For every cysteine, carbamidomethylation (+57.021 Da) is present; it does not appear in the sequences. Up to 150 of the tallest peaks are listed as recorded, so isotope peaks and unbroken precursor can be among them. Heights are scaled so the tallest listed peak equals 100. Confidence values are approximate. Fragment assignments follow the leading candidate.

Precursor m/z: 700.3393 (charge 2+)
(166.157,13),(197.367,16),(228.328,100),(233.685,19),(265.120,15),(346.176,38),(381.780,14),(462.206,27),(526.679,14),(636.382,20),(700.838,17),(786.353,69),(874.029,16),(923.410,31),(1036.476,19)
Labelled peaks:
786.353	y7
923.410	y8
462.206	y8(2+)
1036.476	y9
265.120	b2
346.176	b3-18
Ranking:
- YTVIHSNDTHGR - high
Formula: C59H90N20O20
Monoisotopic mass: 1398.6640 Da
Explained intensity: 46%
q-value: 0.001
Source protein: Bifunctional UDP-sugar hydrolase/5'-nucleotidase periplasmic (ushA, A0AAX2J872)
Neutral mass: 1398.664 Da
Stretches of unproven order: Y1-T2, S6-R12

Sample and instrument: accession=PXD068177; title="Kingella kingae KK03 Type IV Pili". Sample source (organism): Kingella kingae PYKK081. Sample conditions: strain: KK03; genotype: wild type; material: purified type IV pili; medium: chocolate agar. Enzyme used for proteolysis: trypsin. Run on Orbitrap Exploris 480.